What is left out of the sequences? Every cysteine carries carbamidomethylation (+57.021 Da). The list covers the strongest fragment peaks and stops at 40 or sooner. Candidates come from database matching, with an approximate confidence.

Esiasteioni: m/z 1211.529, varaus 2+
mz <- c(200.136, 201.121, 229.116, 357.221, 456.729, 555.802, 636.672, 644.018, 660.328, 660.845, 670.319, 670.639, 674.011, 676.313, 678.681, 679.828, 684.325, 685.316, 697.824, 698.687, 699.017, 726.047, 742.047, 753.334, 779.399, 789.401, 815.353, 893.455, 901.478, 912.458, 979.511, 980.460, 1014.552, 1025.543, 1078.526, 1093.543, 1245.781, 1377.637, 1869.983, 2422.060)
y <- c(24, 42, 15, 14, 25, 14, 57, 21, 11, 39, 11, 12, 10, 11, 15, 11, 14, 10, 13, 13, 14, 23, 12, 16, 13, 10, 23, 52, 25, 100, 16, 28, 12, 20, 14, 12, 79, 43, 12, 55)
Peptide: EDYLQQSAFDDVDQFCSLNK
Assignment confidence: toss-up, 60%
What each peak is:
m/z 2422.060: parent

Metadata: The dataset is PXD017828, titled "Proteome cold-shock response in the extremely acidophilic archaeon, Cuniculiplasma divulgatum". The specimen is from Cuniculiplasma divulgatum. The sample: strain: S5 (JCM 30642T); material: cells; medium: modified DSMZ medium 88. The sample was digested using trypsin.